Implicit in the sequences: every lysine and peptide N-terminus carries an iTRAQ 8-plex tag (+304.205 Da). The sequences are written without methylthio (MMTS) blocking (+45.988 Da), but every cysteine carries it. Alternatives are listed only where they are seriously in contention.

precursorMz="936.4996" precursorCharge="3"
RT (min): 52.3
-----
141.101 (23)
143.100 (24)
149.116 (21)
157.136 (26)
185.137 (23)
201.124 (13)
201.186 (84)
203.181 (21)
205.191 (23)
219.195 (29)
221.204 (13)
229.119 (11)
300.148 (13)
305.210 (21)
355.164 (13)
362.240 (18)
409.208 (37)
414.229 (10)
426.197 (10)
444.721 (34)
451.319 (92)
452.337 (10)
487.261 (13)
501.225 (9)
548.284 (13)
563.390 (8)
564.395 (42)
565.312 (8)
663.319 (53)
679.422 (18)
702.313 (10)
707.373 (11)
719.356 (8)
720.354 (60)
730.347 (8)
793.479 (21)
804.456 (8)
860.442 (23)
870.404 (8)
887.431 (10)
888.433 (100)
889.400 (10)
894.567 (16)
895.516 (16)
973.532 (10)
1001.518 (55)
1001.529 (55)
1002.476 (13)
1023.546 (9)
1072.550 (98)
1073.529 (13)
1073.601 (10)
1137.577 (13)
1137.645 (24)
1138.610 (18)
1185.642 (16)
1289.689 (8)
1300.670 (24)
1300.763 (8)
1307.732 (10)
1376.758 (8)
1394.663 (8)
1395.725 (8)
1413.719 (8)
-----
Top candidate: GGEDGPAIAIDLSGINETNDLK (99%)
PTMs: only the fixed ones
Formula: C106[13C]14H199N31[15N]2O43
Calculated monoisotopic mass: 2806.4810 Da
Precursor error: -1.4 ppm
Cleavages seen: 14 of 21
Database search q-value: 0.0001
Order not shown by the fragments: G2-D4, P6-A7, L12-S13, G14-N16, E17-T18
Fragment matches:
-----
141.101 (23) = none
143.100 (24) = none
149.116 (21) = none
157.136 (26) = none
185.137 (23) = none
201.124 (13) = int LS
201.186 (84) = none
203.181 (21) = none
205.191 (23) = none
219.195 (29) = none
221.204 (13) = none
229.119 (11) = int ID
300.148 (13) = none
305.210 (21) = whole tag
355.164 (13) = none
362.240 (18) = b1
409.208 (37) = none
414.229 (10) = none
426.197 (10) = none
444.721 (34) = none
451.319 (92) = y1
452.337 (10) = none
487.261 (13) = none
501.225 (9) = none
548.284 (13) = none
563.390 (8) = none
564.395 (42) = y2
565.312 (8) = none
663.319 (53) = b4
679.422 (18) = y3
702.313 (10) = none
707.373 (11) = none
719.356 (8) = none
720.354 (60) = b5
730.347 (8) = none
793.479 (21) = y4
804.456 (8) = none
860.442 (23) = a7
870.404 (8) = none
887.431 (10) = none
888.433 (100) = b7
889.400 (10) = none
894.567 (16) = none
895.516 (16) = none
973.532 (10) = a8
1001.518 (55) = b8
1001.529 (55) = none
1002.476 (13) = none
1023.546 (9) = y6
1072.550 (98) = b9
1073.529 (13) = none
1073.601 (10) = none
1137.577 (13) = none
1137.645 (24) = none
1138.610 (18) = none
1185.642 (16) = b10
1289.689 (8) = y9-H2O
1300.670 (24) = b11
1300.763 (8) = none
1307.732 (10) = y9
1376.758 (8) = y10-H2O
1394.663 (8) = none
1395.725 (8) = b12-H2O
1413.719 (8) = none
-----

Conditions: The biological source of the sample is Homo sapiens. Conditions of this sample: strain: Calu-3; material: cells. Protease: trypsin. Spectrometer: TripleTOF 5600.